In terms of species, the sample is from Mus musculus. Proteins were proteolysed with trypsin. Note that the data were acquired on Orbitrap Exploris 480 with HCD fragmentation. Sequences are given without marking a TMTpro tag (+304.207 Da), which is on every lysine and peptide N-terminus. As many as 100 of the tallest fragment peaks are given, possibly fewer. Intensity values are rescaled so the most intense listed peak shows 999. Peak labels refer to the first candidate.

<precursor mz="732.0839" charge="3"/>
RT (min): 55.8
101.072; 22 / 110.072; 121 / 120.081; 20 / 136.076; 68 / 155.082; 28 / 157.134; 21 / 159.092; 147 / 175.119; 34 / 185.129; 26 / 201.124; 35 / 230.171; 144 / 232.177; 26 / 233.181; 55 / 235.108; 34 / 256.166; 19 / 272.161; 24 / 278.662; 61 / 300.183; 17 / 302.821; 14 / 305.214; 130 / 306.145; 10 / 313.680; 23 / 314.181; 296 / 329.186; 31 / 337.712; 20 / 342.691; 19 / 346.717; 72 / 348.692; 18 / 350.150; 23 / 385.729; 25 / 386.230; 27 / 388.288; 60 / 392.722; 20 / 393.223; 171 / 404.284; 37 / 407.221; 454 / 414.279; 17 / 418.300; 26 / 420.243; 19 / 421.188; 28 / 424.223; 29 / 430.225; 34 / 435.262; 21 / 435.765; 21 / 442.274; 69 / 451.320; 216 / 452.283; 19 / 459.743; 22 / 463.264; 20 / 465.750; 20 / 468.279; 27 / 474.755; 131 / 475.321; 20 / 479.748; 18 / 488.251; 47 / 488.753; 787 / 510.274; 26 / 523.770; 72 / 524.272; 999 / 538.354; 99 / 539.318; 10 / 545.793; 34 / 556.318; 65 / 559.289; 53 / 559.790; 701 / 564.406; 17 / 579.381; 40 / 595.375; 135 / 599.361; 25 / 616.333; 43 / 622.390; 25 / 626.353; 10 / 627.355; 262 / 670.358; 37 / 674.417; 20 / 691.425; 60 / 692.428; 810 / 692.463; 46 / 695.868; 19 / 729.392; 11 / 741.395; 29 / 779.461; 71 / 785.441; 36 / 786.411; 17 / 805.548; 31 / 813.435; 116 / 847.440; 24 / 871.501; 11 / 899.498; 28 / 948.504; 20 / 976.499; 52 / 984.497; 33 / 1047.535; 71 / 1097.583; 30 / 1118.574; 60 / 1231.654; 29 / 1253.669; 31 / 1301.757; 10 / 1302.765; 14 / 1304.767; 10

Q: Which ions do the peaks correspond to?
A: 110.072 [Imm-H], 136.076 [Imm-Y], 155.082 [int. PG], 157.134 [int. AL-CO], 159.092 [Imm-W], 185.129 [int. AL], 201.124 [int. LS], 235.108 [int. YA], 256.166 [int. AAL], 272.161 [int. ALS], 278.662 [b2^2+], 305.214 [tag ion], 306.145 [int. YAA], 314.181 [b3^2+], 337.712 [y4-H2O^2+], 346.717 [y4^2+], 350.150 [int. WY], 407.221 [b4^2+], 414.279 [a1], 421.188 [int. AWY], 442.274 [b1], 451.320 [y1], 479.748 [b5-H2O^2+], 488.753 [b5^2+], 524.272 [b6^2+], 538.354 [y2], 556.318 [b2], 559.790 [b7^2+], 595.375 [y3], 599.361 [a3], 616.333 [b8^2+], 627.355 [b3], 674.417 [y4-H2O], 692.428 [y4], 779.461 [y5], 785.441 [a4], 813.435 [b4], 948.504 [a5], 976.499 [b5], 1047.535 [b6], 1118.574 [b7], 1231.654 [b8]

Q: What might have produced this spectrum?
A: HNAWYAALALSPGSK
Estimated confidence: confident, 99%

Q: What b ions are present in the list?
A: b1, b2, b3, b4, b5, b6, b7 and b8.

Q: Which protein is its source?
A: Probable D-lactate dehydrogenase, mitochondrial (Ldhd, Q7TNG8), residues 348 to 362.